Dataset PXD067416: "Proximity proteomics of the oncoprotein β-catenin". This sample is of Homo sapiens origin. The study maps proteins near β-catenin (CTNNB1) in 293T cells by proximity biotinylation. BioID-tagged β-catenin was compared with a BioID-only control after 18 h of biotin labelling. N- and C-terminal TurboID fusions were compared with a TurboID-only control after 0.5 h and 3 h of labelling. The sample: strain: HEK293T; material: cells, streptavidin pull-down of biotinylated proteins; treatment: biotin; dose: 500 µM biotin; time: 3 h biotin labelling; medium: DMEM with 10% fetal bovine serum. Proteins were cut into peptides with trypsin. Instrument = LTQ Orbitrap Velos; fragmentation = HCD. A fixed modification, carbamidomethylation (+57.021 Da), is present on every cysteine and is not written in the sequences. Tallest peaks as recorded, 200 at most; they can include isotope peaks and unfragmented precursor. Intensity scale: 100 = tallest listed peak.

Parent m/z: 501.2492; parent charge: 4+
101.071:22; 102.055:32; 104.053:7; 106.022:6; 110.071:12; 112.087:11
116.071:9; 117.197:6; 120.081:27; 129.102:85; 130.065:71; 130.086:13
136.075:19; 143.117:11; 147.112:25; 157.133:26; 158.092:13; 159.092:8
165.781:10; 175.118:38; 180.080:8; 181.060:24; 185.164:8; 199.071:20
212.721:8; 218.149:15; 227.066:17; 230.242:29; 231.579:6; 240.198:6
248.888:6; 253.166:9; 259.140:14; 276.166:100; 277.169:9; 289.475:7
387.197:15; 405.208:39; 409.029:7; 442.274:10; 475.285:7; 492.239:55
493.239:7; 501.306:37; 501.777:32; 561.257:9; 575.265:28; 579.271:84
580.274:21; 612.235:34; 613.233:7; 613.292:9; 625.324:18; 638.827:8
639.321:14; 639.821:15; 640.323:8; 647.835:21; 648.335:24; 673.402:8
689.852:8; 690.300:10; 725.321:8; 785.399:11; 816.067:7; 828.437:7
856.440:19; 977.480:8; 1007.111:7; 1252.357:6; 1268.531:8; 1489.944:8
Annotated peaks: y2 at 276.166, y5 at 579.271, y4 at 492.239, y3 at 405.208, y1 at 175.118, b5-H2O at 612.235, a1 at 102.055, immonium Q at 101.071, y5 isotope at 580.274, b2-H2O at 227.066, b10-H2O++ isotope at 639.821, y3-H2O at 387.197, y2-NH3 at 259.140, b10-H2O++ at 639.321, y1-NH3 at 158.092, immonium R-NH3 at 112.087, y6-NH3 at 690.300, y5-H2O at 561.257, y2 isotope at 277.169, immonium W at 159.092, b10-H2O++ 2nd isotope at 640.323, b6-H2O at 725.321, b5-H2O isotope at 613.233, y4 isotope at 493.239
Candidate sequences:
- EDDNRILRPWQSSETR 0.90
Calculated mass: 2000.9664 Da; Error: +0.6 ppm; Bond coverage: 5 of 15; Species: Homo sapiens; Precursor neutral mass: 2000.968 Da; Order not fixed by the main ion series: E1-Q11